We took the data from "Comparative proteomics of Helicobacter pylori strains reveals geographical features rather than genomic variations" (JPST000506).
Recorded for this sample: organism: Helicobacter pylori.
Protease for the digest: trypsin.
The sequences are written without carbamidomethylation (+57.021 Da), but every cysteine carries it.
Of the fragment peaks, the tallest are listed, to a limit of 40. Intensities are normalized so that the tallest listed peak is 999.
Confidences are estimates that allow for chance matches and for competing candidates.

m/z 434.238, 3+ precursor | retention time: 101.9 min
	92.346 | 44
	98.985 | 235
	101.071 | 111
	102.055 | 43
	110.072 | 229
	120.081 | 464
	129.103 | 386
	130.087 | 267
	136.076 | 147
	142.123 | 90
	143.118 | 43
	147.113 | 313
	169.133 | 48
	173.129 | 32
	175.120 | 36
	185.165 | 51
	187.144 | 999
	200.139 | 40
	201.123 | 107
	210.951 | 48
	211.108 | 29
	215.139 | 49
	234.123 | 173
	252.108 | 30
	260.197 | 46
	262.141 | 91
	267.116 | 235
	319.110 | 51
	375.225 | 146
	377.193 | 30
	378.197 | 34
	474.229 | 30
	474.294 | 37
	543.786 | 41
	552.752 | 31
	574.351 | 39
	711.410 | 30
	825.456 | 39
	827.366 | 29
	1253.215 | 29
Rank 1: TINFNHNLSLK
Confidence: 99%
Competing matches: none in contention
Mods: none
Elemental formula: C58H93N17O17
Theoretical neutral mass: 1299.6935 Da
Share of listed intensity explained: 62%
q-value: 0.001
Peptide ends: one end was not made by the enzyme
Annotation:
ion	m/z
imm. H	110.072
imm. F	120.081
y1-H2O	129.103
y1-NH3	130.087
y1	147.113
internal-LS-CO	173.129
a2	187.144
internal-LS	201.123
b2	215.139
internal-NH	252.108
y2	260.197
y9^2	543.786
y5	574.351
y6	711.410
y7	825.456